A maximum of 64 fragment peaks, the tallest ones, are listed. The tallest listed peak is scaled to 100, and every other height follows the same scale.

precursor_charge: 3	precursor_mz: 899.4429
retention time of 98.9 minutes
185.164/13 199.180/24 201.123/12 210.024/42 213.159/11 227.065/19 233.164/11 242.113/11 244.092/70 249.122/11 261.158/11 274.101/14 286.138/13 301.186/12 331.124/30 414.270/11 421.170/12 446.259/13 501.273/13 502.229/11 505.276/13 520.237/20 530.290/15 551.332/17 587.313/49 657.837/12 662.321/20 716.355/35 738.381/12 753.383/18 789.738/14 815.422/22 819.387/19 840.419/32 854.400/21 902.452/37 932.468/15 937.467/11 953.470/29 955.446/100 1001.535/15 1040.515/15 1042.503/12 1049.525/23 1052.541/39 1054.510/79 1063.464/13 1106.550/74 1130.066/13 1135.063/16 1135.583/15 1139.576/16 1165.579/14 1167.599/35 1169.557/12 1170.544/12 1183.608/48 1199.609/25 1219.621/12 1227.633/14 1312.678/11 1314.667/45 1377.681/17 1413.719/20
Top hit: DQSPGPGPVYADVVFLVDSSDHLGPK
ID confidence: 0.99
Modifications: none; Formula: C121H182N30O40; Theoretical neutral mass: 2695.3130 Da; Mass error: -2.3 ppm; Bond coverage: 11 of 25; Source protein: Collagen alpha-5(VI) chain (COL6A5, A8TX70); Protein positions: 19-44; Order not shown by the fragments: D1-Q2, P4-V14, S20-D21, G24-K26
Identified fragments: 301.19 y3, 414.27 y4, 551.33 y5, 753.38 y7, 840.42 y8, 955.45 y9, 1054.51 y10, 1167.60 y11, 1314.67 y12, 657.84 y12^2+, 1183.61 y23^2+, 244.09 b2, 331.12 b3, 1049.53 y20-NH3^2+, 227.07 b2-NH3, 185.16 int LV-CO, 213.16 int LV, 233.16 int FL-CO, 242.11 int SPG, 261.16 int FL, 286.14 int ADV, 505.28 int PGPGPV

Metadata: Sample species: Homo sapiens. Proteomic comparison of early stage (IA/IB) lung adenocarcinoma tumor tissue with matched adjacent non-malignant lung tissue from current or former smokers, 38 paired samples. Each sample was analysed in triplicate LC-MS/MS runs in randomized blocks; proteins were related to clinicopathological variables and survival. Sample conditions: material: lung tissue; clinical group: adjacent non-malignant lung tissue; method: nanoLC-MS/MS, Q Exactive Plus, data-dependent, label-free. Frag. method: HCD.